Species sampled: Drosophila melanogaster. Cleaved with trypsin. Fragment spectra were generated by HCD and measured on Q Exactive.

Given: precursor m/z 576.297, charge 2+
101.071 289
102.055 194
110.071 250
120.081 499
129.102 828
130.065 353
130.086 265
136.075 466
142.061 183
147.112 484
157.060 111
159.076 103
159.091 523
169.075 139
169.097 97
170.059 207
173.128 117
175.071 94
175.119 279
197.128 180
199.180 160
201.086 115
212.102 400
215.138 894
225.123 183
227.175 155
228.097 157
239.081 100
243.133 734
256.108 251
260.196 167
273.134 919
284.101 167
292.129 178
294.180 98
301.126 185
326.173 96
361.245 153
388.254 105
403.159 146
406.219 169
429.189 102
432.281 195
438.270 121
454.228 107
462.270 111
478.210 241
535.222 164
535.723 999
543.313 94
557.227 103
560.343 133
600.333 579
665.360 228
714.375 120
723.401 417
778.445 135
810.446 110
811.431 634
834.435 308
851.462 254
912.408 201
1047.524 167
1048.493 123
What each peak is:
| m/z | ion |
|---|---|
| 147.112 | y1 |
| 260.196 | y2 |
| 361.245 | y3 |
| 432.281 | y4 |
| 560.343 | y5 |
| 723.401 | y6 |
| 851.462 | y7 |
| 301.126 | b2 |
| 429.189 | b3 |
| 129.102 | y1-H2O |
| 130.086 | y1-NH3 |
| 543.313 | y5-NH3 |
| 834.435 | y7-NH3 |
| 284.101 | b2-NH3 |
| 273.134 | a2 |
| 478.210 | internal WQY |
| 101.071 | imm. Q |
| 136.075 | imm. Y |
| 159.091 | imm. W |
Matches:
1. NWQYQATIK (near certain, 99%)
Modifications: none
Share of listed intensity explained: 37%
Backbone bonds with an ion: 7 of 8
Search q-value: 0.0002
Source protein: 26S proteasome non-ATPase regulatory subunit 6 (Rpn7, Q9V3G7)
Organism: Drosophila melanogaster
Neutral mass: 1150.579 Da
Order not fixed by the main ion series: N1-W2